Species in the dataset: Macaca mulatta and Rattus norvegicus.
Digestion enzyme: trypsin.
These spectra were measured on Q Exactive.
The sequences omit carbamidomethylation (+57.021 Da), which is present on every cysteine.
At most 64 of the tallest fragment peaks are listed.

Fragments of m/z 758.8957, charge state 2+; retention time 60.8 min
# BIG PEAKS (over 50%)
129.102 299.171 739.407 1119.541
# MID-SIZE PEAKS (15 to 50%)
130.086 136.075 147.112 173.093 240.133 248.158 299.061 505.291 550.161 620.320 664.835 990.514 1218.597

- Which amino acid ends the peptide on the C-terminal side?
  Lysine, K.

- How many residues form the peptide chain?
  It contains 13 residues.

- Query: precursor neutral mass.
  1515.777 Da = 2 × (m/z − 1.00728).

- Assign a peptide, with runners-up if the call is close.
  IGQVEEQIDKETK
How sure: near certain

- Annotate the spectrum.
  - b3+, 299.171
- y9+, 1119.541
- y1-H2O+, 129.102
- y10+, 1218.597
- y4+, 505.291
- y8+, 990.514
- y1+, 147.112
- y5+, 620.320
- y2+, 248.158
- y11-H2O++, 664.835
- y1-NH3+, 130.086

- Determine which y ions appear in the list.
  y1, y2, y4, y5, y8, y9 and y10.

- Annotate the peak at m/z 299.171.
  For m/z 299.171, the assignment is b3+: the first 3 residues (IGQ), charge 1+.

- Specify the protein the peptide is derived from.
  Reticulon (EGK_06080, G7NCQ8, Macaca mulatta), residues 173 to 185 (shared; other genes: 1).

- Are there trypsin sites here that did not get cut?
  n = 1; after K10.